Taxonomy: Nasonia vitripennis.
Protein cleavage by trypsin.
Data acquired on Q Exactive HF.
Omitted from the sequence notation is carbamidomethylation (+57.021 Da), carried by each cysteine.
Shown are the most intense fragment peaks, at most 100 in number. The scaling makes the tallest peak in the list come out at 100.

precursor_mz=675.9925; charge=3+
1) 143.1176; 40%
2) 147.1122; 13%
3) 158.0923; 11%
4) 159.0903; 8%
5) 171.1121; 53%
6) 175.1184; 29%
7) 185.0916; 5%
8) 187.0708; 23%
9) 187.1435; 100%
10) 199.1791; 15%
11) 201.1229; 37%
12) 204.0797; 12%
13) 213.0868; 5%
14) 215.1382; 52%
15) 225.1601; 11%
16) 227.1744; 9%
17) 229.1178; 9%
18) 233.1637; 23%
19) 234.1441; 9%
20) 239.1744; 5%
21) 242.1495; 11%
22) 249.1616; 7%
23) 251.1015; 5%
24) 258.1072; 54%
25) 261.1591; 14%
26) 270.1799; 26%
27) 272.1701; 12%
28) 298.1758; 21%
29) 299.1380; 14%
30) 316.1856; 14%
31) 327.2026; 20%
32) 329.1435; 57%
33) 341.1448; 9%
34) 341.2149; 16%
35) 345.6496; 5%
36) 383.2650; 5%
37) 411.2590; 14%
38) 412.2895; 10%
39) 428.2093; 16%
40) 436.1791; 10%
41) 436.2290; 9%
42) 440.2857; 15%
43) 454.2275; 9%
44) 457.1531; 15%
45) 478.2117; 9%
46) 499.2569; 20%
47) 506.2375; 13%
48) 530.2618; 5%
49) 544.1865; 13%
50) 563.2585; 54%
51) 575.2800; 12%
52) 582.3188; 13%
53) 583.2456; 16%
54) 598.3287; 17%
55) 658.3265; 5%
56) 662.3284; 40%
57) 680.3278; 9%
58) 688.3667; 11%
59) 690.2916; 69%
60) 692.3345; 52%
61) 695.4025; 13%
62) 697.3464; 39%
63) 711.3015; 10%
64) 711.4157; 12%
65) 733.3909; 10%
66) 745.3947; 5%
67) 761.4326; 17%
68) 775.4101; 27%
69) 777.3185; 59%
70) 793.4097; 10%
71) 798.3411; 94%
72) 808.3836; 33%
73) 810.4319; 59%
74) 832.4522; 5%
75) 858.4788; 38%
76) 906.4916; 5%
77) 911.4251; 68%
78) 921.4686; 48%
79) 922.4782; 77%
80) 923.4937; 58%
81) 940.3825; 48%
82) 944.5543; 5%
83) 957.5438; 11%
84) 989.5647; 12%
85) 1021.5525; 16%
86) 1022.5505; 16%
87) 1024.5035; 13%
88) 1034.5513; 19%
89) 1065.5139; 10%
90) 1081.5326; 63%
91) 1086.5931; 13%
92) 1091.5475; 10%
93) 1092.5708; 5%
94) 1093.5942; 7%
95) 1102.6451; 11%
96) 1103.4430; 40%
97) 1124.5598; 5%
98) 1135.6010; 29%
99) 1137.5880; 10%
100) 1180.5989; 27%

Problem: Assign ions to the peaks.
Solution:
147.1122 → y1 +K
234.1441 → y2 +S
478.2117 → y4 +ED
690.2916 → y6 +PD
345.6496 → y6^2
777.3185 → y7 +S
940.3825 → y8 +Y
1103.4430 → y9 +Y
229.1178 → b2 +DL
697.3464 → b6
810.4319 → b7 +L
680.3278 → b6-NH3
793.4097 → b7-NH3
906.4916 → b8-NH3
201.1229 → a2

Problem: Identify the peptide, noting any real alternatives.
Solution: {"DLKPENLLYYSPDEDSK": 0.99}
Probable co-eluting peptide: AVVGLISQFCEK [z=2] - b2 171.1121, b3 270.1799, b4 327.2026, b5 440.2857, y6 798.3411, y7 911.4251, y8 1024.5035, y9 1081.5326, y10 1180.5989